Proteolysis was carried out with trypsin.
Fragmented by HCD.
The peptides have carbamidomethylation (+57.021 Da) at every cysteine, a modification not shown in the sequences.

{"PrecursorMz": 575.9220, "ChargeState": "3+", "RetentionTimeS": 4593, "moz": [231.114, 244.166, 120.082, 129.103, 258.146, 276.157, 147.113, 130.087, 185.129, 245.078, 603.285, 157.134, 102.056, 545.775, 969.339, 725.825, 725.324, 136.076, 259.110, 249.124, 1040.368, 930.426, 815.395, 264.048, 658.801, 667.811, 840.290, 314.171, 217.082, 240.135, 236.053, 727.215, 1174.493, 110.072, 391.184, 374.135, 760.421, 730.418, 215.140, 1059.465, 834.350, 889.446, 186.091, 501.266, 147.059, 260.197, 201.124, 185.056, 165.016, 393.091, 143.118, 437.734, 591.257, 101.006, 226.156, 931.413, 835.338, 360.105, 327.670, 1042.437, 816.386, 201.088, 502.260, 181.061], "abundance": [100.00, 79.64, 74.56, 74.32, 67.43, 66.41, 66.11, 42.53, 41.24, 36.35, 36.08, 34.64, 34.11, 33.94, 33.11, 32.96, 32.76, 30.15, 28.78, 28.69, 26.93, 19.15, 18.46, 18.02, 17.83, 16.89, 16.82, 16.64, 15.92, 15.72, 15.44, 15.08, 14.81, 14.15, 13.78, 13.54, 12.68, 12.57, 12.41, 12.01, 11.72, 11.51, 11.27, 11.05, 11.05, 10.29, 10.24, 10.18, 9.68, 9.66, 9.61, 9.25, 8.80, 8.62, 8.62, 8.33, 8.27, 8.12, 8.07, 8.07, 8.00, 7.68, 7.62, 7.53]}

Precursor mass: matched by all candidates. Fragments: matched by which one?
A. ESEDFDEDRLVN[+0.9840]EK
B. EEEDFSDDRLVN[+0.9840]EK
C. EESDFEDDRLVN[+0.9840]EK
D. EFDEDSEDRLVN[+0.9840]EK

Answer: D
b and y ions matched in the spectrum: 6 for A, 4 for B, 4 for C and 9 for D.

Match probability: 99%
Identified fragments:
mz,ion
102.056,a1
120.082,immonium F
129.103,y1-18
130.087,y1-17
147.113,y1
249.124,a2
258.146,y2-18
259.110,b2-18
276.157,y2
360.105,internal DED
374.135,b3-18
391.184,y3
437.734,y7^2
502.260,y8^2
545.775,y9^2
603.285,y10^2
658.801,y11-18^2
667.811,y11^2
725.324,y12^2
725.825,y12^2 M+1